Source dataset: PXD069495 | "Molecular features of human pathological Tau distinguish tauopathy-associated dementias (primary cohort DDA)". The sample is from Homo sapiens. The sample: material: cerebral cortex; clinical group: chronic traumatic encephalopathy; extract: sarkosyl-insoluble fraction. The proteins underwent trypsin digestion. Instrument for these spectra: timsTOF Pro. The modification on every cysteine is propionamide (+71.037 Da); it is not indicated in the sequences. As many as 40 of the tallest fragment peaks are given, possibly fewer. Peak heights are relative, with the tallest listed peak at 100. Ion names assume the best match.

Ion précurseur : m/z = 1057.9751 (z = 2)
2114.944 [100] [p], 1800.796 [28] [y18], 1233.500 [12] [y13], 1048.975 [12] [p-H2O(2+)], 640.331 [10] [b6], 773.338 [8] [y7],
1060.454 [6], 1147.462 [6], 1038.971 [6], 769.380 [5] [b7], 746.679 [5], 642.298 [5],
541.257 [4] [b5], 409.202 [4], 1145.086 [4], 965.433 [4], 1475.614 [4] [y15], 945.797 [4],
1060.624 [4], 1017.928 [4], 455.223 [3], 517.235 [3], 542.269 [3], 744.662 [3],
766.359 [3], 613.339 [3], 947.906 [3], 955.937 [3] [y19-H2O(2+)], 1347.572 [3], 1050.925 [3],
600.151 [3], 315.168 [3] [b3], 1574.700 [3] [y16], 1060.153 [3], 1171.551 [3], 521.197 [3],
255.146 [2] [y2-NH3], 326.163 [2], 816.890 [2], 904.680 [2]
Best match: SVQPEVELSSGGGDEGADEPR
Match confidence: 90%
Chemical formula: C85H135N25O38 | Share of listed intensity explained: 67% | Taxon: Homo sapiens | Observed mass: 2113.936 Da